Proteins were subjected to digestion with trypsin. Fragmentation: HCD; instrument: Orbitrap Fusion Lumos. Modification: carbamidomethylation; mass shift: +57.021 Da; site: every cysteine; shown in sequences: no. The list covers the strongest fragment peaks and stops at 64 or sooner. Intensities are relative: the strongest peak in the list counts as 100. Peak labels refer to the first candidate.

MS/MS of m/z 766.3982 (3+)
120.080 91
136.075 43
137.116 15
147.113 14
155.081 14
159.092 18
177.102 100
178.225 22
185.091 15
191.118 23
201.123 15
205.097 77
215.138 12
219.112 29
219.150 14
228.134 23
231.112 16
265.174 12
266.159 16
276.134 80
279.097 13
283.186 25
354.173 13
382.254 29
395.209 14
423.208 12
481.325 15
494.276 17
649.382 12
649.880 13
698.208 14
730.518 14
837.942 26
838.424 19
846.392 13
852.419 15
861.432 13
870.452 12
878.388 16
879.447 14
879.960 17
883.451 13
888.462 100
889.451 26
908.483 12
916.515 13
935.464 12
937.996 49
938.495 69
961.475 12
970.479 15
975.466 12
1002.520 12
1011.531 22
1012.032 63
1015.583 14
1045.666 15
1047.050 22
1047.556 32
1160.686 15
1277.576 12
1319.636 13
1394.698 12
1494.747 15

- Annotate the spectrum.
  - 283.186: y2
- 382.254: y3
- 481.325: y4
- 730.518: y6
- 1045.666: y9
- 1160.686: y10
- 649.382: y11^2
- 837.942: y14^2
- 888.462: y15^2
- 937.996: y16^2
- 1011.531: y17^2
- 1047.050: y18^2
- 205.097: b2
- 276.134: b3
- 423.208: b4
- 137.116: y1-H2O
- 265.174: y2-H2O
- 266.159: y2-NH3
- 879.447: y15-H2O^2
- 879.960: y15-NH3^2
- 1002.520: y17-H2O^2
- 177.102: a2
- 395.209: a4
- 191.118: internal-FA-CO
- 201.123: internal-VT
- 219.112: internal-FA
- 228.134: internal-VQ
- 120.080: imm(F)
- 649.880: y11^2 isotope
- 938.495: y16^2 isotope
- 1047.556: y18^2 isotope

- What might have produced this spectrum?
  * GFAFVTFDDHDTVDK[+8.0142]IVVQK[+8.0142] - 99%

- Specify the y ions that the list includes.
  y2, y3, y4, y6, y9, y10, y11, y14, y15, y16, y17 and y18.

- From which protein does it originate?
  Heterogeneous nuclear ribonucleoprotein A3 (HNRNPA3, P51991), residues 168 to 187.

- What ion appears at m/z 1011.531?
  Ion y17^2 is the peak at m/z 1011.531: the last 17 residues (FVTFDDHDTVDKIVVQK), charge 2+.